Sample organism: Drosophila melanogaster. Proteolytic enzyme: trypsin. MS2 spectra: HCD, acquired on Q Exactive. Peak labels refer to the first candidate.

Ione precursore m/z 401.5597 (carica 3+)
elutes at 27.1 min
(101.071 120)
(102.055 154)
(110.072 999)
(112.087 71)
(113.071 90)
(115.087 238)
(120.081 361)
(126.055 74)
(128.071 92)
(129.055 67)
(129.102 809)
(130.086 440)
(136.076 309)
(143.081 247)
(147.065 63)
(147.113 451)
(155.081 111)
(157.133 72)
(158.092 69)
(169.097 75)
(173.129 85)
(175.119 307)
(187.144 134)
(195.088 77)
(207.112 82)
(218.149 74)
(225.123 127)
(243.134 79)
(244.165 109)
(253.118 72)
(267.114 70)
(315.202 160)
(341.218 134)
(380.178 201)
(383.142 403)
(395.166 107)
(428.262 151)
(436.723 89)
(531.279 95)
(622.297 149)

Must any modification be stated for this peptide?
No.

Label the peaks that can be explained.
147.113 -> y1, 195.088 -> b2, 395.166 -> b4, 622.297 -> b6, 380.178 -> b7 2+, 436.723 -> b8 2+, 129.102 -> y1-H2O, 130.086 -> y1-NH3, 102.055 -> imm. E, 110.072 -> imm. H

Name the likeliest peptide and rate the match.
  HGEAINHLAIK (confidence 0.99)

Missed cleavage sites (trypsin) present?
None.

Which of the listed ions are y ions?
y1.

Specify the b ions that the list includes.
b2, b4, b6, b7 and b8.

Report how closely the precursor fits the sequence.
Computed m/z 401.5595, giving +0.4 ppm error.